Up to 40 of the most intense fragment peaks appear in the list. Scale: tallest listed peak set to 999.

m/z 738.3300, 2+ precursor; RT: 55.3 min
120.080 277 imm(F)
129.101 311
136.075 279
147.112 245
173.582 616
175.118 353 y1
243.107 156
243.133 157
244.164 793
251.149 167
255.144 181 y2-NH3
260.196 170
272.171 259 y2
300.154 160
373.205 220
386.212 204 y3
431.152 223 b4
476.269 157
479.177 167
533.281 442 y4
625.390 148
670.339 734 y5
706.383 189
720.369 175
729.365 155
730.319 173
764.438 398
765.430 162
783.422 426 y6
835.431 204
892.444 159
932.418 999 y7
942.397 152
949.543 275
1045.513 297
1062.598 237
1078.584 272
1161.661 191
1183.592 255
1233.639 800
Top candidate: DSNNLC[Methylthio]LHFNPR
Match confidence: near certain
Formula: C61H94N20O19S2
Intensity explained: 34%
Bond coverage: 8 of 11
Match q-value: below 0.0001
Protein: Galectin-1 (Lgals1, P16045)
Protein positions: 38-49
Species: Mus musculus
Residues the ladder does not order: D1-N4
Apparently also in the isolation window: LEGVEGVAHIIDPK [z=2] - y1 at 147.112 | b2 at 243.133 | y2 at 244.164 | b3 at 300.154 | b9 at 892.444 | y9 at 949.543 | y10 at 1078.584 | b12 at 1233.639

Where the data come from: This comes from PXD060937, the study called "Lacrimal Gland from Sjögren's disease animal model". Sampled organism(s): Mus musculus. The study compares the lacrimal gland proteome of a mouse model of Sjögren's disease and aqueous-deficient dry eye with wild-type control mice. Lacrimal glands from 38-week-old male NOD-derived NOR/LtJ mice and age- and sex-matched BALB/c controls were analysed by label-free quantitative proteomics. Sample details: material: lacrimal gland; strain: NOR/LtJ (NOD-derived); health: Sjögren's disease model (dry eye); time: 38 weeks of age; extract: urea lysate, S-Trap tryptic digest. The protein sample was treated with trypsin for digestion. Instrument: Orbitrap Fusion ETD, HCD.